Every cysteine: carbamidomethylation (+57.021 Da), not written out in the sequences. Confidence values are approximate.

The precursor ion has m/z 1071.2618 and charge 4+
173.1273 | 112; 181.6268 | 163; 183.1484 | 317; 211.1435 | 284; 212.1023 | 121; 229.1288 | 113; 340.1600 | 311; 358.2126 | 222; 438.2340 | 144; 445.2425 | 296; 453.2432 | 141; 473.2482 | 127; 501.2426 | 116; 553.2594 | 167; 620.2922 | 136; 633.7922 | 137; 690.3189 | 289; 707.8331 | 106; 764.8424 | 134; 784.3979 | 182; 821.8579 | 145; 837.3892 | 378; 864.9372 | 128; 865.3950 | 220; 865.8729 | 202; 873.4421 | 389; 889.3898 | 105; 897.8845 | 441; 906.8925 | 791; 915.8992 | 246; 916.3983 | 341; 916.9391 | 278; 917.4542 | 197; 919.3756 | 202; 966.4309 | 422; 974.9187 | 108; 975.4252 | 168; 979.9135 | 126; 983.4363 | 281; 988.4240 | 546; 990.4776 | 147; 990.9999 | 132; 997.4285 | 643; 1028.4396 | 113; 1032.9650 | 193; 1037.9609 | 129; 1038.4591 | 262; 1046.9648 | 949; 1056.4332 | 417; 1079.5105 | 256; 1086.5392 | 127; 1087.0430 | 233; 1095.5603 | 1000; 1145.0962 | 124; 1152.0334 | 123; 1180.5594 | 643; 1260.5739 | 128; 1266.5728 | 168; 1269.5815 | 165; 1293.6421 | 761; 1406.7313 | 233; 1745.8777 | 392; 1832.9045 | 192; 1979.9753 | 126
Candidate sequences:
#1 SIYHSDTDHPIFDNSTYVPIFSPNQILTLEFHDYQK (confident, 99%)
Chemical formula: C197H281N47O61; Error: -3.5 ppm; Source protein: Tricalbin-3 (TCB3, Q03640); Protein positions: 835-870; Observed mass: 4281.018 Da
Peak annotations: a2 173.1273, internal-PI-CO 183.1484, internal-PI 211.1435, internal-PN 212.1023, internal-PNQ 340.1600, internal-PIF 358.2126, y3 438.2340, internal-PIFS 445.2425, internal-PNQI 453.2432, a4 473.2482, b4 501.2426, y4 553.2594, b11²⁺ 633.7922, y5 690.3189, b13²⁺ 764.8424, b14²⁺ 821.8579, y6 837.3892, y14-NH3²⁺ 864.9372, y14²⁺ 873.4421, b16-H2O²⁺ 906.8925, b16²⁺ 915.8992, b16²⁺ M+1 916.3983, b8 919.3756, y7 966.4309, b17-H2O²⁺ 988.4240, b17²⁺ 997.4285, a9 1028.4396, b18-H2O²⁺ 1037.9609, b18-NH3²⁺ 1038.4591, b18²⁺ 1046.9648, b9 1056.4332, y8 1079.5105, y18-NH3²⁺ 1087.0430, y18²⁺ 1095.5603, y19²⁺ 1145.0962, b20²⁺ 1152.0334, y9 1180.5594, b22-NH3²⁺ 1260.5739, b11 1266.5728, y10 1293.6421, y11 1406.7313, y14 1745.8777, y15 1832.9045, y16 1979.9753

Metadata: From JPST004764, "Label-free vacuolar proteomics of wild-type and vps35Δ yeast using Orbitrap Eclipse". organism=Saccharomyces cerevisiae. The sample: strain: BY4741; material: isolated vacuoles; genotype: vps35 deletion; time: stationary phase. Digested with trypsin. The peptide ions were fragmented by HCD; the mass spectrometer was Orbitrap Eclipse.